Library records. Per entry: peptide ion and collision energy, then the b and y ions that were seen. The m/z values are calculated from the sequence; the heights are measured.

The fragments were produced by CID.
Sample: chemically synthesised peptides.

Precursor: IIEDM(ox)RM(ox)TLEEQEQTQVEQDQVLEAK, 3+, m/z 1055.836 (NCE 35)
<peak mz="344.205" i="57"/> y(6)^2
<peak mz="347.193" i="174"/> y(3)
<peak mz="460.277" i="554"/> y(4)
<peak mz="461.212" i="134"/> b(7)^2
<peak mz="465.748" i="49"/> y(8)^2
<peak mz="471.245" i="127"/> b(4)
<peak mz="530.269" i="50"/> y(9)^2
<peak mz="559.345" i="145"/> y(5)
<peak mz="568.278" i="100"/> b(9)^2
<peak mz="618.280" i="38"/> b(5)
<peak mz="687.404" i="184"/> y(6)
<peak mz="694.357" i="212"/> y(12)^2
<peak mz="758.386" i="159"/> y(13)^2
<peak mz="761.350" i="90"/> b(12)^2
<peak mz="774.381" i="115"/> b(6)
<peak mz="802.430" i="543"/> y(7)
<peak mz="825.871" i="377"/> b(13)^2
<peak mz="889.900" i="465"/> b(14)^2
<peak mz="921.417" i="143"/> b(7)
<peak mz="930.489" i="625"/> y(8)
<peak mz="940.424" i="637"/> b(15)^2
<peak mz="951.458" i="260"/> y(16)^2
<peak mz="1004.454" i="979"/> b(16)^2
<peak mz="1022.465" i="210"/> b(8)
<peak mz="1059.532" i="26"/> y(9)
<peak mz="1072.521" i="49"/> y(18)^2
<peak mz="1118.509" i="690"/> b(18)^2
<peak mz="1123.045" i="126"/> y(19)^2
<peak mz="1135.549" i="299"/> b(9)
<peak mz="1158.600" i="858"/> y(10)
<peak mz="1182.538" i="406"/> b(19)^2
<peak mz="1196.563" i="41"/> y(20)^2
<peak mz="1240.052" i="248"/> b(20)^2
<peak mz="1264.591" i="476"/> b(10)
<peak mz="1286.659" i="419"/> y(11)
<peak mz="1304.081" i="167"/> b(21)^2
<peak mz="1387.706" i="300"/> y(12)
<peak mz="1393.634" i="400"/> b(11)
<peak mz="1410.157" i="999"/> b(23)^2
<peak mz="1470.166" i="61"/> y(24)^2
<peak mz="1510.197" i="514"/> b(25)^2
<peak mz="1515.765" i="131"/> y(13)
<peak mz="1521.692" i="204"/> b(12)
<peak mz="1526.708" i="64"/> y(25)^2
<peak mz="1644.807" i="56"/> y(14)
<peak mz="1650.735" i="111"/> b(13)
<peak mz="1772.866" i="18"/> y(15)
<peak mz="1778.794" i="140"/> b(14)
<peak mz="1879.841" i="13"/> b(15)

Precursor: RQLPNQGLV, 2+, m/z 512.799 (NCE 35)
<peak mz="231.170" i="7"/> y(2)
<peak mz="285.167" i="15"/> b(2)
<peak mz="288.192" i="10"/> y(3)
<peak mz="305.177" i="1"/> b(5)^2
<peak mz="369.206" i="6"/> b(6)^2
<peak mz="397.717" i="23"/> b(7)^2
<peak mz="398.251" i="145"/> b(3)
<peak mz="416.250" i="15"/> y(4)
<peak mz="454.259" i="999"/> b(8)^2
<peak mz="495.304" i="88"/> b(4)
<peak mz="530.293" i="4"/> y(5)
<peak mz="609.347" i="16"/> b(5)
<peak mz="627.346" i="107"/> y(6)
<peak mz="737.405" i="32"/> b(6)
<peak mz="740.430" i="18"/> y(7)
<peak mz="794.427" i="40"/> b(7)
<peak mz="868.489" i="5"/> y(8)
<peak mz="907.511" i="37"/> b(8)

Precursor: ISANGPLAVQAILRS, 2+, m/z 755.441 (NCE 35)
<peak mz="262.151" i="74"/> y(2)
<peak mz="272.160" i="5"/> b(3)
<peak mz="375.235" i="152"/> y(3)
<peak mz="386.203" i="28"/> b(4)
<peak mz="429.264" i="10"/> y(8)^2
<peak mz="443.225" i="25"/> b(5)
<peak mz="488.319" i="127"/> y(4)
<peak mz="534.332" i="58"/> y(10)^2
<peak mz="540.278" i="17"/> b(6)
<peak mz="559.356" i="265"/> y(5)
<peak mz="619.864" i="60"/> y(12)^2
<peak mz="653.362" i="82"/> b(7)
<peak mz="655.383" i="97"/> y(13)^2
<peak mz="687.415" i="269"/> y(6)
<peak mz="702.920" i="999"/> b(14)^2
<peak mz="724.399" i="76"/> b(8)
<peak mz="786.483" i="341"/> y(7)
<peak mz="823.467" i="43"/> b(9)
<peak mz="857.520" i="169"/> y(8)
<peak mz="951.526" i="36"/> b(10)
<peak mz="970.604" i="16"/> y(9)
<peak mz="1022.563" i="38"/> b(11)
<peak mz="1067.657" i="277"/> y(10)
<peak mz="1124.679" i="172"/> y(11)
<peak mz="1135.647" i="75"/> b(12)
<peak mz="1238.722" i="37"/> y(12)
<peak mz="1248.731" i="50"/> b(13)
<peak mz="1309.759" i="13"/> y(13)
<peak mz="1396.791" i="5"/> y(14)
<peak mz="1404.832" i="1"/> b(14)

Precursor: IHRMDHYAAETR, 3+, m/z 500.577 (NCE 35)
<peak mz="175.119" i="34"/> y(1)
<peak mz="203.108" i="3"/> y(3)^2
<peak mz="204.129" i="10"/> b(3)^2
<peak mz="251.150" i="61"/> b(2)
<peak mz="269.650" i="8"/> b(4)^2
<peak mz="274.145" i="41"/> y(5)^2
<peak mz="276.167" i="583"/> y(2)
<peak mz="327.163" i="142"/> b(5)^2
<peak mz="355.677" i="94"/> y(6)^2
<peak mz="395.693" i="562"/> b(6)^2
<peak mz="405.209" i="72"/> y(3)
<peak mz="407.251" i="39"/> b(3)
<peak mz="424.206" i="282"/> y(7)^2
<peak mz="476.246" i="464"/> y(4)
<peak mz="477.224" i="999"/> b(7)^2
<peak mz="481.720" i="100"/> y(8)^2
<peak mz="512.743" i="229"/> b(8)^2
<peak mz="538.292" i="19"/> b(4)
<peak mz="547.240" i="954"/> y(9)^2
<peak mz="547.283" i="954"/> y(5)
<peak mz="548.261" i="448"/> b(9)^2
<peak mz="612.783" i="879"/> b(10)^2
<peak mz="625.291" i="198"/> y(10)^2
<peak mz="653.319" i="249"/> b(5)
<peak mz="663.306" i="29"/> b(11)^2
<peak mz="693.820" i="142"/> y(11)^2
<peak mz="710.347" i="403"/> y(6)
<peak mz="790.378" i="191"/> b(6)
<peak mz="847.406" i="79"/> y(7)
<peak mz="953.441" i="4"/> b(7)
<peak mz="962.433" i="3"/> y(8)
<peak mz="1024.478" i="1"/> b(8)
<peak mz="1093.473" i="2"/> y(9)
<peak mz="1095.515" i="1"/> b(9)

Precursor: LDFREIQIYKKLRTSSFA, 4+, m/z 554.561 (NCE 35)
<peak mz="229.118" i="114"/> b(2)
<peak mz="237.123" i="35"/> y(2)
<peak mz="324.155" i="12"/> y(3)
<peak mz="331.169" i="14"/> b(5)^2
<peak mz="346.542" i="5"/> y(9)^3
<peak mz="376.187" i="9"/> b(3)
<peak mz="387.711" i="49"/> b(6)^2
<peak mz="391.214" i="14"/> y(7)^2
<peak mz="400.896" i="19"/> y(10)^3
<peak mz="411.187" i="33"/> y(4)
<peak mz="438.591" i="68"/> y(11)^3
<peak mz="451.740" i="126"/> b(7)^2
<peak mz="455.261" i="121"/> y(8)^2
<peak mz="478.942" i="15"/> b(11)^3
<peak mz="481.277" i="58"/> y(12)^3
<peak mz="508.282" i="70"/> b(8)^2
<peak mz="512.235" i="65"/> y(5)
<peak mz="516.636" i="71"/> b(12)^3
<peak mz="519.309" i="437"/> y(9)^2
<peak mz="532.288" i="241"/> b(4)
<peak mz="568.670" i="38"/> b(13)^3
<peak mz="589.814" i="18"/> b(9)^2
<peak mz="600.840" i="142"/> y(10)^2
<peak mz="602.353" i="38"/> b(14)^3
<peak mz="614.019" i="112"/> y(15)^3
<peak mz="631.363" i="45"/> b(15)^3
<peak mz="657.382" i="999"/> y(11)^2
<peak mz="660.374" i="462"/> b(16)^3
<peak mz="661.330" i="363"/> b(5)
<peak mz="668.336" i="48"/> y(6)
<peak mz="717.909" i="46"/> b(11)^2
<peak mz="721.412" i="424"/> y(12)^2
<peak mz="774.414" i="89"/> b(6)
<peak mz="774.451" i="89"/> b(12)^2
<peak mz="777.954" i="33"/> y(13)^2
<peak mz="781.420" i="45"/> y(7)
<peak mz="842.475" i="17"/> y(14)^2
<peak mz="852.501" i="5"/> b(13)^2
<peak mz="902.473" i="63"/> b(7)
<peak mz="909.515" i="40"/> y(8)
<peak mz="920.526" i="11"/> y(15)^2
<peak mz="946.541" i="1"/> b(15)^2
<peak mz="990.057" i="10"/> b(16)^2
<peak mz="1015.557" i="23"/> b(8)
<peak mz="1037.610" i="10"/> y(9)
<peak mz="1051.573" i="1"/> y(17)^2
<peak mz="1063.591" i="1"/> b(17)^2
<peak mz="1178.620" i="11"/> b(9)
<peak mz="1200.674" i="4"/> y(10)
<peak mz="1306.715" i="4"/> b(10)
<peak mz="1313.758" i="1"/> y(11)

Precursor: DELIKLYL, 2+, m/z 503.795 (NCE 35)
<peak mz="245.077" i="686"/> b(2)
<peak mz="295.165" i="126"/> y(2)
<peak mz="325.218" i="1"/> y(5)^2
<peak mz="356.716" i="7"/> b(6)^2
<peak mz="358.161" i="529"/> b(3)
<peak mz="381.760" i="68"/> y(6)^2
<peak mz="408.249" i="60"/> y(3)
<peak mz="438.247" i="88"/> b(7)^2
<peak mz="446.281" i="5"/> y(7)^2
<peak mz="471.245" i="509"/> b(4)
<peak mz="536.344" i="822"/> y(4)
<peak mz="599.340" i="32"/> b(5)
<peak mz="649.428" i="921"/> y(5)
<peak mz="712.424" i="184"/> b(6)
<peak mz="762.512" i="999"/> y(6)
<peak mz="875.487" i="600"/> b(7)
<peak mz="891.555" i="1"/> y(7)

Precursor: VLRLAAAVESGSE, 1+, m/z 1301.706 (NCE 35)
<peak mz="369.261" i="20"/> b(3)
<peak mz="379.146" i="2"/> y(4)
<peak mz="482.345" i="26"/> b(4)
<peak mz="508.189" i="23"/> y(5)
<peak mz="553.382" i="41"/> b(5)
<peak mz="607.257" i="98"/> y(6)
<peak mz="624.419" i="57"/> b(6)
<peak mz="678.294" i="175"/> y(7)
<peak mz="695.456" i="127"/> b(7)
<peak mz="749.331" i="48"/> y(8)
<peak mz="794.525" i="140"/> b(8)
<peak mz="820.368" i="4"/> y(9)
<peak mz="923.567" i="999"/> b(9)
<peak mz="933.452" i="17"/> y(10)
<peak mz="1010.599" i="81"/> b(10)
<peak mz="1067.621" i="91"/> b(11)
<peak mz="1089.553" i="150"/> y(11)
<peak mz="1154.653" i="253"/> b(12)
<peak mz="1202.638" i="52"/> y(12)

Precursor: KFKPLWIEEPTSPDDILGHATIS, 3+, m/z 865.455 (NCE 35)
<peak mz="264.642" i="3"/> y(5)^2
<peak mz="276.171" i="31"/> b(2)
<peak mz="293.153" i="4"/> y(6)^2
<peak mz="320.182" i="15"/> y(3)
<peak mz="349.695" i="1"/> y(7)^2
<peak mz="391.219" i="25"/> y(4)
<peak mz="400.745" i="20"/> b(6)^2
<peak mz="404.266" i="83"/> b(3)
<peak mz="406.237" i="6"/> y(8)^2
<peak mz="457.287" i="40"/> b(7)^2
<peak mz="501.318" i="9"/> b(4)
<peak mz="521.808" i="74"/> b(8)^2
<peak mz="528.278" i="51"/> y(5)
<peak mz="569.791" i="149"/> y(11)^2
<peak mz="585.299" i="158"/> y(6)
<peak mz="586.329" i="463"/> b(9)^2
<peak mz="613.307" i="88"/> y(12)^2
<peak mz="614.402" i="90"/> b(5)
<peak mz="634.856" i="102"/> b(10)^2
<peak mz="685.379" i="282"/> b(11)^2
<peak mz="698.383" i="152"/> y(7)
<peak mz="712.357" i="935"/> y(14)^2
<peak mz="728.895" i="689"/> b(12)^2
<peak mz="776.878" i="78"/> y(15)^2
<peak mz="800.482" i="273"/> b(6)
<peak mz="811.467" i="175"/> y(8)
<peak mz="834.935" i="222"/> b(14)^2
<peak mz="841.399" i="61"/> y(16)^2
<peak mz="892.449" i="252"/> b(15)^2
<peak mz="897.941" i="106"/> y(17)^2
<peak mz="913.566" i="191"/> b(7)
<peak mz="926.494" i="118"/> y(9)
<peak mz="948.991" i="295"/> b(16)^2
<peak mz="990.981" i="72"/> y(18)^2
<peak mz="1005.533" i="327"/> b(17)^2
<peak mz="1041.521" i="45"/> y(10)
<peak mz="1042.608" i="224"/> b(8)
<peak mz="1047.523" i="6"/> y(19)^2
<peak mz="1096.050" i="263"/> y(20)^2
<peak mz="1102.573" i="238"/> b(19)^2
<peak mz="1138.092" i="999"/> b(20)^2
<peak mz="1138.574" i="999"/> y(11)
<peak mz="1160.097" i="74"/> y(21)^2
<peak mz="1171.651" i="754"/> b(9)
<peak mz="1188.615" i="493"/> b(21)^2
<peak mz="1225.606" i="194"/> y(12)
<peak mz="1233.631" i="166"/> y(22)^2
<peak mz="1245.157" i="161"/> b(22)^2
<peak mz="1268.704" i="8"/> b(10)
<peak mz="1326.654" i="39"/> y(13)
<peak mz="1369.751" i="55"/> b(11)
<peak mz="1423.706" i="311"/> y(14)
<peak mz="1456.783" i="94"/> b(12)
<peak mz="1552.749" i="38"/> y(15)
<peak mz="1553.836" i="27"/> b(13)
<peak mz="1681.792" i="16"/> y(16)
<peak mz="1794.876" i="11"/> y(17)

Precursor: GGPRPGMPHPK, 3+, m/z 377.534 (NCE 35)
<peak mz="115.050" i="45"/> b(2)
<peak mz="147.113" i="8"/> y(1)
<peak mz="184.606" i="16"/> b(4)^2
<peak mz="191.116" i="1"/> y(3)^2
<peak mz="212.103" i="6"/> b(3)
<peak mz="233.132" i="23"/> b(5)^2
<peak mz="239.642" i="224"/> y(4)^2
<peak mz="244.166" i="100"/> y(2)
<peak mz="261.643" i="38"/> b(6)^2
<peak mz="305.163" i="20"/> y(5)^2
<peak mz="327.163" i="654"/> b(7)^2
<peak mz="333.673" i="38"/> y(6)^2
<peak mz="368.204" i="151"/> b(4)
<peak mz="381.224" i="5"/> y(3)
<peak mz="382.200" i="9"/> y(7)^2
<peak mz="444.219" i="123"/> b(9)^2
<peak mz="460.250" i="45"/> y(8)^2
<peak mz="465.257" i="20"/> b(5)
<peak mz="478.277" i="633"/> y(4)
<peak mz="492.745" i="12"/> b(10)^2
<peak mz="508.777" i="999"/> y(9)^2
<peak mz="522.278" i="79"/> b(6)
<peak mz="537.287" i="8"/> y(10)^2
<peak mz="609.318" i="12"/> y(5)
<peak mz="653.319" i="95"/> b(7)
<peak mz="666.339" i="12"/> y(6)
<peak mz="750.372" i="1"/> b(8)
<peak mz="763.392" i="9"/> y(7)

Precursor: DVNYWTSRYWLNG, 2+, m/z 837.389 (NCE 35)
<peak mz="303.166" i="80"/> y(3)
<peak mz="329.146" i="35"/> b(3)
<peak mz="448.225" i="12"/> y(7)^2
<peak mz="489.246" i="78"/> y(4)
<peak mz="492.209" i="75"/> b(4)
<peak mz="511.738" i="29"/> b(8)^2
<peak mz="593.270" i="50"/> b(9)^2
<peak mz="652.309" i="164"/> y(5)
<peak mz="673.320" i="63"/> y(10)^2
<peak mz="678.288" i="138"/> b(5)
<peak mz="686.309" i="293"/> b(10)^2
<peak mz="730.341" i="34"/> y(11)^2
<peak mz="742.852" i="999"/> b(11)^2
<peak mz="779.875" i="319"/> y(12)^2
<peak mz="799.873" i="707"/> b(12)^2
<peak mz="808.410" i="103"/> y(6)
<peak mz="866.368" i="21"/> b(7)
<peak mz="895.442" i="88"/> y(7)
<peak mz="996.490" i="113"/> y(8)
<peak mz="1022.469" i="287"/> b(8)
<peak mz="1182.569" i="117"/> y(9)
<peak mz="1185.532" i="291"/> b(9)
<peak mz="1345.632" i="20"/> y(10)
<peak mz="1371.612" i="383"/> b(10)
<peak mz="1459.675" i="1"/> y(11)
<peak mz="1484.696" i="194"/> b(11)

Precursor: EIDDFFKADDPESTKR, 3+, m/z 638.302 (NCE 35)
<peak mz="175.119" i="1"/> y(1)
<peak mz="243.134" i="19"/> b(2)
<peak mz="246.150" i="11"/> y(4)^2
<peak mz="303.214" i="16"/> y(2)
<peak mz="310.672" i="13"/> y(5)^2
<peak mz="358.161" i="10"/> b(3)
<peak mz="359.198" i="999"/> y(6)^2
<peak mz="404.262" i="11"/> y(3)
<peak mz="416.712" i="169"/> y(7)^2
<peak mz="448.213" i="12"/> b(7)^2
<peak mz="473.188" i="26"/> b(4)
<peak mz="474.225" i="25"/> y(8)^2
<peak mz="483.732" i="12"/> b(8)^2
<peak mz="491.294" i="120"/> y(4)
<peak mz="509.744" i="30"/> y(9)^2
<peak mz="541.245" i="7"/> b(9)^2
<peak mz="573.791" i="38"/> y(10)^2
<peak mz="598.759" i="18"/> b(10)^2
<peak mz="620.256" i="245"/> b(5)
<peak mz="620.336" i="245"/> y(5)
<peak mz="647.285" i="41"/> b(11)^2
<peak mz="647.325" i="41"/> y(11)^2
<peak mz="711.807" i="3"/> b(12)^2
<peak mz="717.389" i="60"/> y(6)
<peak mz="720.859" i="98"/> y(12)^2
<peak mz="755.323" i="9"/> b(13)^2
<peak mz="767.325" i="6"/> b(6)
<peak mz="778.373" i="63"/> y(13)^2
<peak mz="832.416" i="27"/> y(7)
<peak mz="835.886" i="322"/> y(14)^2
<peak mz="869.894" i="5"/> b(15)^2
<peak mz="892.429" i="28"/> y(15)^2
<peak mz="895.420" i="2"/> b(7)
<peak mz="947.443" i="14"/> y(8)
<peak mz="966.457" i="3"/> b(8)
<peak mz="1018.480" i="12"/> y(9)
<peak mz="1081.484" i="22"/> b(9)
<peak mz="1146.575" i="2"/> y(10)
<peak mz="1196.511" i="82"/> b(10)
<peak mz="1422.606" i="1"/> b(12)
<peak mz="1610.686" i="1"/> b(14)